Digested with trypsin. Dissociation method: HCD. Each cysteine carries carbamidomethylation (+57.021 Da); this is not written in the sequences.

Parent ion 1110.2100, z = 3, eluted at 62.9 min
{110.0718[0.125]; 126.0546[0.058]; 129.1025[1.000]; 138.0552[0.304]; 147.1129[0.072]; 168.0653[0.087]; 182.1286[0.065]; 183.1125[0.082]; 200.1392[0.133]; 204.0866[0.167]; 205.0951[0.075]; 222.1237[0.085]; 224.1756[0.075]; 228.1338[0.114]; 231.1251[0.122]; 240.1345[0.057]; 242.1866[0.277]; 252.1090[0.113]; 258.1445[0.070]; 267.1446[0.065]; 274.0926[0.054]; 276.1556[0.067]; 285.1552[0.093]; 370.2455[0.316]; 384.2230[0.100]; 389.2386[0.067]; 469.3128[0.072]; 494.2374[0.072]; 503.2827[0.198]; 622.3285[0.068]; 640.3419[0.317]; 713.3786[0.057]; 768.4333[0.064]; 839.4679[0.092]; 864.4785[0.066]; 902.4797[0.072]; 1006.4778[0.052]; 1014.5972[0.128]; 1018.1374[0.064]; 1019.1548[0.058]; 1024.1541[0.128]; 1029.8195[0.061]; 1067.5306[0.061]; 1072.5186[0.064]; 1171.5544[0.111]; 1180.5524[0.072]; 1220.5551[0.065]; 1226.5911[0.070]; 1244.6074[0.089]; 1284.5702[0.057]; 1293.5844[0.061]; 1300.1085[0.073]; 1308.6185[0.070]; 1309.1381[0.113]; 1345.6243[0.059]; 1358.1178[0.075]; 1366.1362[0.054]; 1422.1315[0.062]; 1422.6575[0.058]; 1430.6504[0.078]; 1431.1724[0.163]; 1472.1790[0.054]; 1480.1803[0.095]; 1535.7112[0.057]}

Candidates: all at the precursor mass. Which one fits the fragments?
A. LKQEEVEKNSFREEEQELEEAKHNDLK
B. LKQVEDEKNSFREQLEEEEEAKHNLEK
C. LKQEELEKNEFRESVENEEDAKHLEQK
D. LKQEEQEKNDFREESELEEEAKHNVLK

Candidate B. Counting the matched b and y ions gives 5 for A, 16 for B, 5 for C and 4 for D.

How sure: very strong
Peak assignments:
110.0718	imm(H)
129.1025	y1-H2O
147.1129	y1
224.1756	b2-H2O
242.1866	b2
258.1445	y2-H2O
276.1556	y2
370.2455	b3
389.2386	y3
469.3128	b4
494.2374	int. HNLE
503.2827	y4
622.3285	y5-H2O
640.3419	y5
713.3786	b6
768.4333	y6
839.4679	y7
1029.8195	y25^3+
1067.5306	b9-NH3
1072.5186	y26^3+
1171.5544	y19-NH3^2+
1226.5911	y10
1300.1085	y21-NH3^2+
1308.6185	y21^2+
1366.1362	y22^2+
1422.1315	y23-NH3^2+
1430.6504	y23^2+
1480.1803	y24^2+
1535.7112	y25-NH3^2+